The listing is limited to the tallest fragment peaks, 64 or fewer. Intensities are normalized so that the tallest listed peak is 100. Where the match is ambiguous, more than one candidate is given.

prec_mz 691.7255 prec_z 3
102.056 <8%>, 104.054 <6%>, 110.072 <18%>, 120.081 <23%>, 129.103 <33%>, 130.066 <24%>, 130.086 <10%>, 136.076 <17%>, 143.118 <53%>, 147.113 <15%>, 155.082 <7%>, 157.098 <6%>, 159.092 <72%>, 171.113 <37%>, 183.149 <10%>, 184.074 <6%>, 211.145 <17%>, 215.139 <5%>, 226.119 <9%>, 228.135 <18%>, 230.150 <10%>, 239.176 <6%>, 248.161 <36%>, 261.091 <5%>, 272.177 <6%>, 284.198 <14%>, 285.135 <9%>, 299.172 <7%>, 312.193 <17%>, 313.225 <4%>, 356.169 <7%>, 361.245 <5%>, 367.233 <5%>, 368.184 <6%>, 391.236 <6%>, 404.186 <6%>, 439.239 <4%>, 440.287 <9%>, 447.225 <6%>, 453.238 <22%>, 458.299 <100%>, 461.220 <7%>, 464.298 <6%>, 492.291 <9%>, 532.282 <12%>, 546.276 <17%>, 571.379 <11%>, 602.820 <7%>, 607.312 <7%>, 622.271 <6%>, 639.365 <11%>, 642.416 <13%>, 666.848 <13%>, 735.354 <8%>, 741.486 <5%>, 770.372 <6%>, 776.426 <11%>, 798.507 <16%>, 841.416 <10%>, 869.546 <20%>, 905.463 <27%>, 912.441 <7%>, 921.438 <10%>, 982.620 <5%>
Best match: AVIAHFHEWLAGVALPLTK
Reliability: firm
Formula: C100H153N25O23
Calculated monoisotopic mass: 2072.1571 Da
Precursor error: -1.2 ppm
Intensity explained: 78%
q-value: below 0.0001
Protein: Glycogen [starch] synthase (gsy-1, O93869)
Residues: 160-178
Observed mass: 2072.155 Da
Residues the ladder does not order: A1-V2, A4-H5
Identified fragments: 147.113 is y1 +K, 248.161 is y2 +T, 361.245 is y3 +L, 458.299 is y4 +P, 571.379 is y5 +L, 642.416 is y6 +A, 741.486 is y7 +V, 798.507 is y8 +G, 869.546 is y9 +A, 982.620 is y10 +L, 171.113 is b2 +AV, 284.198 is b3 +I, 492.291 is b5 +AH, 639.365 is b6 +F, 776.426 is b7 +H, 905.463 is b8 +E, 453.238 is b8^2+, 546.276 is b9^2+ +W, 602.820 is b10^2+ +L, 666.848 is b12^2+ +AG, 129.103 is y1-H2O, 130.086 is y1-NH3, 230.150 is y2-H2O, 440.287 is y4-H2O, 143.118 is a2, 464.298 is a5, 157.098 is GV internal, 183.149 is LP-CO internal, 211.145 is LP internal, 215.139 is LT internal, 228.135 is AGV internal, 285.135 is HF internal, 299.172 is AGVA internal, 312.193 is PLT internal, 102.056 is imm E, 110.072 is imm H, 120.081 is imm F, 159.092 is imm W

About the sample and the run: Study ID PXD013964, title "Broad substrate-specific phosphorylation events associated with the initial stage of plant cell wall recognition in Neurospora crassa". Organism: Neurospora crassa. Sample conditions: strain: FGSC 2489; genotype: wild type; medium: Vogel's salts, pre-grown on 2% sucrose; treatment: cellobiose; dose: 0.5%; time: 2 minute. The proteins had been digested by trypsin. Instrument used: Q Exactive.